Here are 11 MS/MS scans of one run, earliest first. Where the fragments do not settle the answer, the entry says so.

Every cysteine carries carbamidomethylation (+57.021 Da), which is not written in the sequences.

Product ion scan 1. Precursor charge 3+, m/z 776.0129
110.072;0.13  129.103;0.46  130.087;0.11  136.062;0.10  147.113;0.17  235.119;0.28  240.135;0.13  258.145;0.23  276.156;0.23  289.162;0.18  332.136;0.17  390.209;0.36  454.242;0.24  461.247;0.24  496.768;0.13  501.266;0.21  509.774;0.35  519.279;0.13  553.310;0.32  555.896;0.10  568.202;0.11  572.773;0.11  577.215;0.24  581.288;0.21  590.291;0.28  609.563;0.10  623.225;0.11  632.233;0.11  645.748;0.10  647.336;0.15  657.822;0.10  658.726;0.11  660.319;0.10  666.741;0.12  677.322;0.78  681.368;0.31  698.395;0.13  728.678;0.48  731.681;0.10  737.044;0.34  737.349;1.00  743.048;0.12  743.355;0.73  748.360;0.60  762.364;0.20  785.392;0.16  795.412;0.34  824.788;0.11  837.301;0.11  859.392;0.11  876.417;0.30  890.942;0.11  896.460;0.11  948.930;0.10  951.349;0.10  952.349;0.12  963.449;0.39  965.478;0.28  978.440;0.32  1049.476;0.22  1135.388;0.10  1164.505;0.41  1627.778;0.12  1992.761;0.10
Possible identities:
- RPEAVQNTS[Phospho]VDASEDQKDEK (95%)
Explained peaks:
| m/z | ion |
|---|---|
| 147.113 | y1 |
| 276.156 | y2 |
| 519.279 | y4 |
| 647.336 | y5 |
| 762.364 | y6 |
| 978.440 | y8 |
| 1049.476 | y9 |
| 1164.505 | y10 |
| 454.242 | b4 |
| 553.310 | b5 |
| 681.368 | b6 |
| 795.412 | b7 |
| 896.460 | b8 |
| 129.103 | y1-H2O |
| 130.087 | y1-NH3 |
| 258.145 | y2-H2O |
| 501.266 | y4-H2O |
| 965.478 | b9-H3PO4 |
| 590.291 | b11-H3PO4++ |
| 743.355 | p-H3PO4+++ |

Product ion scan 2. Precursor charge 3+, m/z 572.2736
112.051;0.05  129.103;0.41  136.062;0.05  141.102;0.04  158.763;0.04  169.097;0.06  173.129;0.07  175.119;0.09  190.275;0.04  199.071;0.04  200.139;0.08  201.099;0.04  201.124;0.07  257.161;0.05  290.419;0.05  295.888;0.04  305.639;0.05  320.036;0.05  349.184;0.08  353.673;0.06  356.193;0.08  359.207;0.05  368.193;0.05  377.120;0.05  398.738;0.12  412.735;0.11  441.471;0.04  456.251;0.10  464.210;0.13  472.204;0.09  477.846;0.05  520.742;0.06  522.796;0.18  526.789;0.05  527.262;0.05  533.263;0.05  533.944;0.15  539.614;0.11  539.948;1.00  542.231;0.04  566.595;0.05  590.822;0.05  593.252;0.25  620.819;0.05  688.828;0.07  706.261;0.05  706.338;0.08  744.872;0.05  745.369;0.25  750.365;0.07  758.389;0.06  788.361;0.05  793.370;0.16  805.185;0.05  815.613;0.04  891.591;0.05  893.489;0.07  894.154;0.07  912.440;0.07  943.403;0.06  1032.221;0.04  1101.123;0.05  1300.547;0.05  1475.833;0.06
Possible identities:
- KIS[Phospho]RDELSLEDSSR (99%)
Explained peaks:
| m/z | ion |
|---|---|
| 175.119 | y1 |
| 349.184 | y3 |
| 464.210 | y4 |
| 593.252 | y5 |
| 706.338 | y6 |
| 353.673 | y6++ |
| 793.370 | y7 |
| 744.872 | y13-H3PO4++ |
| 356.193 | b6-H3PO4++ |
| 412.735 | b7-H3PO4++ |
| 456.251 | b8-H3PO4++ |
| 539.614 | p-H3PO4+++ |
| 566.595 | p-NH3+++ |

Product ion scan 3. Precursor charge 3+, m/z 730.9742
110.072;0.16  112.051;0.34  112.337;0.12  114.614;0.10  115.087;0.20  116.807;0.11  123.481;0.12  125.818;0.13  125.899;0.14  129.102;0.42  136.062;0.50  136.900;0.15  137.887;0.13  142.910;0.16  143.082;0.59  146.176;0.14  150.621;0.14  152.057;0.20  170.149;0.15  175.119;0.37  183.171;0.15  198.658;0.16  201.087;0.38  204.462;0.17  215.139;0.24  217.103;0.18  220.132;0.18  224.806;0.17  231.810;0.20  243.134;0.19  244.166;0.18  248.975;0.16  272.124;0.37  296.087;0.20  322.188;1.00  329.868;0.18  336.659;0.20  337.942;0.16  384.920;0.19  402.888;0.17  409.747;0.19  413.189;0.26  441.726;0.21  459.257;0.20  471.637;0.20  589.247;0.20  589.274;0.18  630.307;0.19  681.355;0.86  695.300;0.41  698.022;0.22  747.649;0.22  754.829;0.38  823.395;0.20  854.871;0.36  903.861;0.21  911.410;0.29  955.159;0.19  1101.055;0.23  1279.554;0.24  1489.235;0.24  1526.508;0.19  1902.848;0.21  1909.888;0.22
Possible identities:
- AAELAETQS[Phospho]EEEKEEDFR (90%)
- AAELAET[Phospho]QSEEEKEEDFR (10%)
Explained peaks (top candidate):
| m/z | ion |
|---|---|
| 175.119 | y1 |
| 322.188 | y2 |
| 695.300 | y5 |
| 823.395 | y6 |
| 903.861 | y14++ |
| 143.082 | b2 |
| 272.124 | b3 |
| 1279.554 | y10-H3PO4 |
| 754.829 | y12-H3PO4++ |
| 854.871 | y14-H3PO4++ |
| 911.410 | y15-H3PO4++ |
| 115.087 | a2 |

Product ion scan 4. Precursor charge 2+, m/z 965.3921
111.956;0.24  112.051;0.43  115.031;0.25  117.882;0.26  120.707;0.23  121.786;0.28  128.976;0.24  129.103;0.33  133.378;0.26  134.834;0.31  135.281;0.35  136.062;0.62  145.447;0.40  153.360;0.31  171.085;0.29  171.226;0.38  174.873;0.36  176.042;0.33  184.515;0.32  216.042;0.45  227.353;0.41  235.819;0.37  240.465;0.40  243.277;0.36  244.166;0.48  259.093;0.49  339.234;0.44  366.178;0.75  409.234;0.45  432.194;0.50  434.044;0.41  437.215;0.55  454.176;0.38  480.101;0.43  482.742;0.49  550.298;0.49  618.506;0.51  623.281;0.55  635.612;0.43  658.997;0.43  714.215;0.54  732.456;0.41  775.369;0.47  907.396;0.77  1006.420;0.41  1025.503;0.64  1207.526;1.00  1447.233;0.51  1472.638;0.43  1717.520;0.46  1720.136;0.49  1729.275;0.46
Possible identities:
- LDHALS[Phospho]S[Phospho]PSSPCEEIK (35%)
- LDHALS[Phospho]SPSS[Phospho]PCEEIK (25%)
- LDHALSS[Phospho]PSS[Phospho]PCEEIK (15%)
- LDHALS[Phospho]SPS[Phospho]SPCEEIK (5%)
- something unlisted (20%)
Explained peaks (top candidate):
| m/z | ion |
|---|---|
| 775.369 | y6 |
| 366.178 | b3 |
| 437.215 | b4 |
| 550.298 | b5 |
| 129.103 | y1-H2O |

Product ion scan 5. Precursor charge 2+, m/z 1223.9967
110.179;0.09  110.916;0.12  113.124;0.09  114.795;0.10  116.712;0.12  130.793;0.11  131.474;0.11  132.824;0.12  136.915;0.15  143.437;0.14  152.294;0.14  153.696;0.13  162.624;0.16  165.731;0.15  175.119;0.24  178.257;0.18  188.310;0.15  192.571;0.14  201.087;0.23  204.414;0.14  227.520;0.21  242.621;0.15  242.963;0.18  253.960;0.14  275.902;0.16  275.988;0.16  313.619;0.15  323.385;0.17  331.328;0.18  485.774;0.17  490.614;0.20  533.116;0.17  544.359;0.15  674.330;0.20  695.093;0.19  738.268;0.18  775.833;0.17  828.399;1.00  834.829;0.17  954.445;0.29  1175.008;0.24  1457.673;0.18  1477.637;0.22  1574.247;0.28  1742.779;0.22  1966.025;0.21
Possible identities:
- AEAENNSGVESSGYGS[Phospho]PGPTWDR (90%)
Explained peaks:
| m/z | ion |
|---|---|
| 175.119 | y1 |
| 674.330 | y5 |
| 828.399 | y7 |
| 201.087 | b2 |
| 954.445 | y9-H3PO4 |
| 1477.637 | y14-H3PO4 |
| 1175.008 | p-H3PO4++ |

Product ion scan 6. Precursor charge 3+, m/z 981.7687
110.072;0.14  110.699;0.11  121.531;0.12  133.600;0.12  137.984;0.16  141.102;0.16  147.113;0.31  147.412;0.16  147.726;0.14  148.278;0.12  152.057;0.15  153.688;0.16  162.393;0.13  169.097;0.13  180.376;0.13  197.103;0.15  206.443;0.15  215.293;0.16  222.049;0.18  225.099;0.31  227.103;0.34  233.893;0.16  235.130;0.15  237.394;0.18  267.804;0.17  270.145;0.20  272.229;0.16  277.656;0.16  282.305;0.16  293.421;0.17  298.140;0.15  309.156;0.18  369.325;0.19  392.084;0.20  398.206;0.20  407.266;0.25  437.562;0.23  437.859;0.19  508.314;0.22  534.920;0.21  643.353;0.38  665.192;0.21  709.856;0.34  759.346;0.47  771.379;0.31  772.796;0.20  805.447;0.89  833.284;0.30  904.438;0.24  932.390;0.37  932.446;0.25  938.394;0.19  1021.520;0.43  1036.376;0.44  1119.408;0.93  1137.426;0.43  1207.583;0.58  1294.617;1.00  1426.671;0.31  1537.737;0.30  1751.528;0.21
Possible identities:
- HSS[Phospho]TGDSVGGATPATGSVSGESEPEATFLK (55%)
- HSST[Phospho]GDSVGGATPATGSVSGESEPEATFLK (25%)
- HS[Phospho]STGDSVGGATPATGSVSGESEPEATFLK (10%)
- something unlisted (10%)
Explained peaks (top candidate):
| m/z | ion |
|---|---|
| 147.113 | y1 |
| 407.266 | y3 |
| 508.314 | y4 |
| 805.447 | y7 |
| 1021.520 | y9 |
| 1207.583 | y11 |
| 1294.617 | y12 |
| 1537.737 | y15 |
| 225.099 | b2 |
| 665.192 | b6 |
| 1036.376 | b11 |
| 1137.426 | b12 |
| 833.284 | b8-H2O |
| 938.394 | b11-H3PO4 |
| 1119.408 | b12-H2O |
| 197.103 | a2 |
| 141.102 | PA-CO internal |
| 169.097 | PA internal |
| 227.103 | EP internal |
| 270.145 | ATP internal |
| 298.140 | PEA internal |
| 110.072 | H immonium |

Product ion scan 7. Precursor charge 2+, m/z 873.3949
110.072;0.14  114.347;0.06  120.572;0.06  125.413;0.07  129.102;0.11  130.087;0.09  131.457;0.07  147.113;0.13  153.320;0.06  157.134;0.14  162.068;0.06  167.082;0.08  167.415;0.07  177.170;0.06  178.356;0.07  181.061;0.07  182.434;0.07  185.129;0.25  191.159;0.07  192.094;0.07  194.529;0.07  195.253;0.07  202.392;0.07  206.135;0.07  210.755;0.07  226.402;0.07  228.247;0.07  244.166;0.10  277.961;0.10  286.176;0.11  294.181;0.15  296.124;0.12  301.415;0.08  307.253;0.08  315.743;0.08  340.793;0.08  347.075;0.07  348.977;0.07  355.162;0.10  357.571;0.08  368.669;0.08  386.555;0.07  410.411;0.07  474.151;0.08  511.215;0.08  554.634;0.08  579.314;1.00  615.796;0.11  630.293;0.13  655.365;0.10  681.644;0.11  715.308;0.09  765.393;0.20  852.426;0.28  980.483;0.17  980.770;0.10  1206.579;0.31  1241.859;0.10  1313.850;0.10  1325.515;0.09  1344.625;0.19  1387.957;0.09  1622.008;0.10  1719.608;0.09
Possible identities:
- LATSS[Phospho]PEQSWPSTFK (85%)
- LATS[Phospho]SPEQSWPSTFK (15%)
Explained peaks (top candidate):
| m/z | ion |
|---|---|
| 147.113 | y1 |
| 294.181 | y2 |
| 579.314 | y5 |
| 765.393 | y6 |
| 852.426 | y7 |
| 980.483 | y8 |
| 1206.579 | y10 |
| 185.129 | b2 |
| 286.176 | b3 |
| 129.102 | y1-H2O |
| 130.087 | y1-NH3 |
| 157.134 | a2 |
| 355.162 | PEQ internal |

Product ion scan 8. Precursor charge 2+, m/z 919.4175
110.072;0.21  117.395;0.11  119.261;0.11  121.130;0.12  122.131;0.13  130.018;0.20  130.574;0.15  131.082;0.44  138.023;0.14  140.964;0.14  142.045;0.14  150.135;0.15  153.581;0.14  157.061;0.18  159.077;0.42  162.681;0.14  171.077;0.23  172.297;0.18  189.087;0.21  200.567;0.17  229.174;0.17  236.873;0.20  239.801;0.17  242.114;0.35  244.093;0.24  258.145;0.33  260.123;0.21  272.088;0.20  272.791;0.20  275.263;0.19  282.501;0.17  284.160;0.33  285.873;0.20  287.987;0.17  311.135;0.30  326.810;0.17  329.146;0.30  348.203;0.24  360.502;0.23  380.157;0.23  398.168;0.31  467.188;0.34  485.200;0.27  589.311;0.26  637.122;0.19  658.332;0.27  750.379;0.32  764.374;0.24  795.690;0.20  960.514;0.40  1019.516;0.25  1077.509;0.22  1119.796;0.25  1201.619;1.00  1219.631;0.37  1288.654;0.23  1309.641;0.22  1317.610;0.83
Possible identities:
- SATSSSPGSPLHSLET[Phospho]SL (55%)
- something unlisted (45%)
Explained peaks:
| m/z | ion |
|---|---|
| 1317.610 | y12 |
| 159.077 | b2 |
| 260.123 | b3 |
| 1309.641 | b14 |
| 1219.631 | y12-H3PO4 |
| 242.114 | b3-H2O |
| 329.146 | b4-H2O |
| 131.082 | a2 |
| 348.203 | PLH internal |
| 589.311 | PGSPLH internal |
| 110.072 | H immonium |

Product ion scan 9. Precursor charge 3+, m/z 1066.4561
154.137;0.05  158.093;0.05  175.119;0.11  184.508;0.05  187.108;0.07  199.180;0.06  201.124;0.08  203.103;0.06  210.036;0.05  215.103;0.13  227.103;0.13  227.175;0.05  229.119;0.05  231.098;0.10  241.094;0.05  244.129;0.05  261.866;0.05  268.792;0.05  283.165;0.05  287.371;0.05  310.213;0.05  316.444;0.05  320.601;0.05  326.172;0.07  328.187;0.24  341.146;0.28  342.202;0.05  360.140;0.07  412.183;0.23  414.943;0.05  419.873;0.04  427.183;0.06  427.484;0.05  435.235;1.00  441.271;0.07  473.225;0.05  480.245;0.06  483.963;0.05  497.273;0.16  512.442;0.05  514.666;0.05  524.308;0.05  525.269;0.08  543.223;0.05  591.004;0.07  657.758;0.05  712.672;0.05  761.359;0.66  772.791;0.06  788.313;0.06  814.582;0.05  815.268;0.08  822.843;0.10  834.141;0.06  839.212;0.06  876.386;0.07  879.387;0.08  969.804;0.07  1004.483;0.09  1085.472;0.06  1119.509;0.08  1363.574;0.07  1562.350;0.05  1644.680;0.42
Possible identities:
- VDIITEEMPENALPS[Phospho]DEDDKDPNDPYR (90%)
Explained peaks:
| m/z | ion |
|---|---|
| 175.119 | y1 |
| 435.235 | y3 |
| 761.359 | y6 |
| 876.386 | y7 |
| 1004.483 | y8 |
| 1119.509 | y9 |
| 1363.574 | y11 |
| 215.103 | b2 |
| 328.187 | b3 |
| 441.271 | b4 |
| 158.093 | y1-NH3 |
| 1644.680 | y14-H3PO4 |
| 822.843 | y14-H3PO4++ |
| 879.387 | y15-H3PO4++ |
| 524.308 | b5-H2O |
| 187.108 | a2 |
| 199.180 | II-CO internal |
| 201.124 | DI-CO internal |
| 203.103 | TE-CO internal |
| 227.103 | PE internal |
| 227.175 | II internal |
| 229.119 | DI internal |
| 231.098 | TE internal |
| 244.129 | DK internal |
| 341.146 | PEN internal |
| 342.202 | DII internal |
| 360.140 | TEE internal |
| 412.183 | PENA internal |
| 473.225 | ITEE internal |
| 525.269 | PENAL internal |

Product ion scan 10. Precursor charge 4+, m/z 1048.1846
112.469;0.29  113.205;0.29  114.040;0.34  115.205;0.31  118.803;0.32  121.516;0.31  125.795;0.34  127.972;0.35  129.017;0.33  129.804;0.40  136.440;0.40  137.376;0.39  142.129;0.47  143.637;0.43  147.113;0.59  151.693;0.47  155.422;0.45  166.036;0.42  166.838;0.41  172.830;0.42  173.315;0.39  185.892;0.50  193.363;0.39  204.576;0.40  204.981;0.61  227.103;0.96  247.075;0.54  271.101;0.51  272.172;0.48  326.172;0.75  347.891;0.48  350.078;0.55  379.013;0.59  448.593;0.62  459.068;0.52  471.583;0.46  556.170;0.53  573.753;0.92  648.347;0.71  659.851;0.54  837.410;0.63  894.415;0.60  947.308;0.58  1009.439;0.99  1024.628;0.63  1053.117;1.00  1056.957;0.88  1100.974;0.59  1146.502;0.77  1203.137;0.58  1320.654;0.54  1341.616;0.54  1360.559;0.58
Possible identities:
- AQS[Phospho]ASVESIPEVLEECTS[Phospho]PADHSDSASVHDMDYVNPR (15%)
- AQSASVES[Phospho]IPEVLEECTS[Phospho]PADHSDSASVHDMDYVNPR (10%)
- AQSAS[Phospho]VESIPEVLEECTS[Phospho]PADHSDSASVHDMDYVNPR (10%)
- AQS[Phospho]ASVES[Phospho]IPEVLEECTSPADHSDSASVHDMDYVNPR (10%)
- something unlisted (55%)
Explained peaks (top candidate):
| m/z | ion |
|---|---|
| 272.172 | y2 |
| 648.347 | y5 |
| 894.415 | y7 |
| 1009.439 | y8 |
| 1146.502 | y9 |
| 573.753 | y9++ |
| 1056.957 | y19++ |
| 350.078 | b3-NH3 |
| 326.172 | PEV internal |

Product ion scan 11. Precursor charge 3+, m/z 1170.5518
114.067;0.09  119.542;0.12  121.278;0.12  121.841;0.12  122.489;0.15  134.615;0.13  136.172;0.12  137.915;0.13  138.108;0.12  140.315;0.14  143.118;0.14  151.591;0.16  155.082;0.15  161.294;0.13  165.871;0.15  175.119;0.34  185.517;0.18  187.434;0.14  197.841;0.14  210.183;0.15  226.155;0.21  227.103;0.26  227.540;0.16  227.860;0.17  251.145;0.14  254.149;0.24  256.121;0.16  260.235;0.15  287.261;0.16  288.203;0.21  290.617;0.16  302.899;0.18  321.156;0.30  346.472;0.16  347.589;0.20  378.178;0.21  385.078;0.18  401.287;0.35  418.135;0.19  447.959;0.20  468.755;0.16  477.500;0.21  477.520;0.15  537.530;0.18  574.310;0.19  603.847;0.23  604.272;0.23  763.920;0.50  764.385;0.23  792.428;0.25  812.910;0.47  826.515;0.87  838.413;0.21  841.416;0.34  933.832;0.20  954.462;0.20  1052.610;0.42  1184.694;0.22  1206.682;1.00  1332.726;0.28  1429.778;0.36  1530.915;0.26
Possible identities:
- GLEPGVFTLAEEDDEPEGPPGS[Phospho]PGPEPQTVLLR (90%)
Explained peaks:
| m/z | ion |
|---|---|
| 175.119 | y1 |
| 288.203 | y2 |
| 401.287 | y3 |
| 826.515 | y7 |
| 1052.610 | y9 |
| 1206.682 | y11 |
| 603.847 | y11++ |
| 764.385 | y14++ |
| 812.910 | y15++ |
| 841.416 | y16++ |
| 954.462 | y18++ |
| 1332.726 | y13-H3PO4 |
| 1429.778 | y14-H3PO4 |
| 763.920 | y15-H3PO4++ |
| 792.428 | y16-H3PO4++ |
| 143.118 | a2 |
| 155.082 | PG internal |
| 227.103 | EP internal |
| 254.149 | PGV internal |

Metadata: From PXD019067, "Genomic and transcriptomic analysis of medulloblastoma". The biological source of the sample is Mus musculus. Protease used: trypsin. Which instrument? LTQ Orbitrap Elite.